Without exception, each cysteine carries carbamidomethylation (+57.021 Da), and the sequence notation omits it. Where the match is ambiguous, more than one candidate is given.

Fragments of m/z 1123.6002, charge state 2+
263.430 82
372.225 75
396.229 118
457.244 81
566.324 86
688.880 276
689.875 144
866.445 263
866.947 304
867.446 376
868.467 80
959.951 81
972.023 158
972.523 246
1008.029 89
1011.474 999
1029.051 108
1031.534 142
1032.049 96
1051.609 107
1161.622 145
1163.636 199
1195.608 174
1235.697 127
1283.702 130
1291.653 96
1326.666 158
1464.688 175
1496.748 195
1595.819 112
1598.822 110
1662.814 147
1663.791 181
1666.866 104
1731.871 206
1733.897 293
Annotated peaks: 1011.47 is y9; 1195.61 is y11 +AL; 1496.75 is y14 +GLM; 1595.82 is y15 +V; 1666.87 is y16 +A; 1031.53 is y20++; 1051.61 is b11; 1235.70 is b13 +AL; 396.23 is int. PGLQ
Suggested sequence: ALPGLQAVGLMALPPPTEDEAR
Confidence: 0.90
Molecular formula: C99H164N26O31S
Calculated mass: 2245.1777 Da
Intensity explained: 32%
Backbone bonds with an ion: 6 of 21
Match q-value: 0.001
Order not shown by the fragments: A1-L2, P3-Q6, G9-M11, A12-L13, P14-R22

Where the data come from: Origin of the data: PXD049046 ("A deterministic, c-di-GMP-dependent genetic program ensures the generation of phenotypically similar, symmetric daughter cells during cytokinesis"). Sample organism: Myxococcus xanthus. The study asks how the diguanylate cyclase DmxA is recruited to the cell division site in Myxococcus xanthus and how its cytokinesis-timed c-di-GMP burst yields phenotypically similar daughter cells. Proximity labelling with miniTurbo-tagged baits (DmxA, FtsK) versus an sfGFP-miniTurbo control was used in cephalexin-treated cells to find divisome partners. The sample: material: cells; treatment: biotin 100 µM and cephalexin 35 µg/ml; time: 4 h; medium: 1% CTT liquid medium; extract: streptavidin enrichment of biotinylated proteins, on-bead tryptic digest. Proteins were cut into peptides with trypsin. The spectra come from Orbitrap Exploris 480, and fragmentation was by HCD.